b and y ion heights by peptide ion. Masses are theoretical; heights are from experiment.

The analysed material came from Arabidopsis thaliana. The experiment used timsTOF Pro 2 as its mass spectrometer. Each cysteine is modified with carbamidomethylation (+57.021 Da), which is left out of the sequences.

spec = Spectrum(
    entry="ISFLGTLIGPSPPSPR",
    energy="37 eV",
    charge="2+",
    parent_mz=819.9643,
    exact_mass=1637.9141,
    peakList=[(348.1918, 56, "b3"), (518.2973, 73, "b5"), (553.3093, 32, "y5"), (619.3450, 59, "b6"), (732.4291, 100, "b7"), (737.3940, 62, "y7"), (794.4155, 88, "y8"), (845.5131, 65, "b8"), (907.4996, 52, "y9"), (1020.5837, 39, "y10"), (1121.6313, 35, "y11"), (1178.6528, 31, "y12"), (1291.7368, 15, "y13")]
)

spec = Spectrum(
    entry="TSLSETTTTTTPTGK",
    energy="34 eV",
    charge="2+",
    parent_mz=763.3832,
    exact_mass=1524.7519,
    peakList=[(402.2347, 98, "y4"), (503.2824, 79, "y5"), (604.3301, 43, "y6"), (705.3777, 15, "y7"), (806.4254, 79, "y8"), (907.4731, 70, "y9"), (1008.5208, 78, "y10"), (1137.5634, 40, "y11"), (1224.5955, 100, "y12"), (1322.6322, 16, "b13")]
)

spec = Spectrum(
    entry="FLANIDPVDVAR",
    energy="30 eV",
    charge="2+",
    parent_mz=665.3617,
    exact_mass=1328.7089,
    peakList=[(261.1598, 92, "b2"), (332.1969, 85, "b3"), (345.2245, 79, "y3"), (656.3726, 57, "y6"), (771.3995, 56, "y7"), (771.4036, 18, "b7"), (884.4836, 100, "y8"), (998.5266, 42, "y9"), (1069.5636, 51, "y10"), (1084.5674, 58, "b10")]
)

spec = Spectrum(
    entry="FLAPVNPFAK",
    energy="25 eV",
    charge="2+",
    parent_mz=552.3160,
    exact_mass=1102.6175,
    peakList=[(462.2711, 80, "y4"), (576.3140, 33, "y5"), (642.3610, 54, "b6"), (675.3824, 73, "y6"), (772.4352, 100, "y7"), (843.4723, 57, "y8")]
)

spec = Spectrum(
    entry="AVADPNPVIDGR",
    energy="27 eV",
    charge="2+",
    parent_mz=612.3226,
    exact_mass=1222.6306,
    peakList=[(357.1768, 100, "b4"), (568.2725, 69, "b6"), (656.3726, 83, "y6"), (764.3937, 90, "b8"), (770.4155, 41, "y7"), (867.4683, 66, "y8"), (982.4952, 53, "y9"), (1053.5323, 23, "y10")]
)

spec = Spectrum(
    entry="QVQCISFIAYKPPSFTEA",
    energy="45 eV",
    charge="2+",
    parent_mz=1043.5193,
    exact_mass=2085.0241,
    peakList=[(356.1928, 51, "b3"), (629.3076, 65, "b5"), (716.3396, 56, "b6"), (748.3512, 100, "y7"), (863.4080, 66, "b7"), (876.4462, 56, "y8"), (976.4921, 23, "b8"), (1039.5095, 29, "y9"), (1047.5292, 35, "b9"), (1110.5466, 14, "y10"), (1223.6306, 59, "y11"), (1457.7311, 44, "y13")]
)

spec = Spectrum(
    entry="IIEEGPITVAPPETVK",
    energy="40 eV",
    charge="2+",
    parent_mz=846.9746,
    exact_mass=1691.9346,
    peakList=[(485.2606, 36, "b4"), (542.2820, 62, "b5"), (670.3770, 100, "y6"), (741.4141, 32, "y7"), (752.4189, 61, "b7"), (840.4825, 26, "y8"), (853.4666, 24, "b8"), (941.5302, 30, "y9"), (1151.6670, 36, "y11"), (1208.6885, 44, "y12"), (1337.7311, 38, "y13"), (1466.7737, 29, "y14"), (1546.8363, 22, "b15")]
)